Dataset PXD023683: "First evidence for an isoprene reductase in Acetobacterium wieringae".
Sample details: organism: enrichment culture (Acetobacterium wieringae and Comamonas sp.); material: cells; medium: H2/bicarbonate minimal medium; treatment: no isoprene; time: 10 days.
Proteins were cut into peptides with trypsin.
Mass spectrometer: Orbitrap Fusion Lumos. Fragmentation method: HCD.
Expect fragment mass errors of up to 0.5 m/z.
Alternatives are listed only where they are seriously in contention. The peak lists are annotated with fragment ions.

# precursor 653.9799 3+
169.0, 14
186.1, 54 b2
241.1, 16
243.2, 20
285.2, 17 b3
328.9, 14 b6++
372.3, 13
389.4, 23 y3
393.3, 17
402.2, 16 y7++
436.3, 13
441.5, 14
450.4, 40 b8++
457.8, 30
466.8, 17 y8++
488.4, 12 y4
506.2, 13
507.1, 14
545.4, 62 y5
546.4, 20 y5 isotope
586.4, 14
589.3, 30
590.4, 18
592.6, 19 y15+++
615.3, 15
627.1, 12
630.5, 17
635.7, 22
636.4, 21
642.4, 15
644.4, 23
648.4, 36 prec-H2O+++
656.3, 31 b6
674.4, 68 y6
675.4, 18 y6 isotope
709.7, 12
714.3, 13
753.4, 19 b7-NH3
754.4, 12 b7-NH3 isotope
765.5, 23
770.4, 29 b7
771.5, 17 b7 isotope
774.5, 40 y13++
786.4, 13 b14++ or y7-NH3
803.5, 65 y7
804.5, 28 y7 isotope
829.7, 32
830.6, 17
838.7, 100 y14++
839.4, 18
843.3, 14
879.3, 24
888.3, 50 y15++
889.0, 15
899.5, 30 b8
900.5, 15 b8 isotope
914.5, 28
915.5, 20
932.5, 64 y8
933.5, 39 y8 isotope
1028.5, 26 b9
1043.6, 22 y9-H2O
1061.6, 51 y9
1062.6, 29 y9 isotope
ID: ANVKENNEEEEEGVNKK (very high)
Theoretical neutral mass: 1958.9181 Da
Matched intensity: 66%
Bond coverage: 12 of 16
Residues whose order the peaks leave open: A1-N2, E5-N6, N15-K17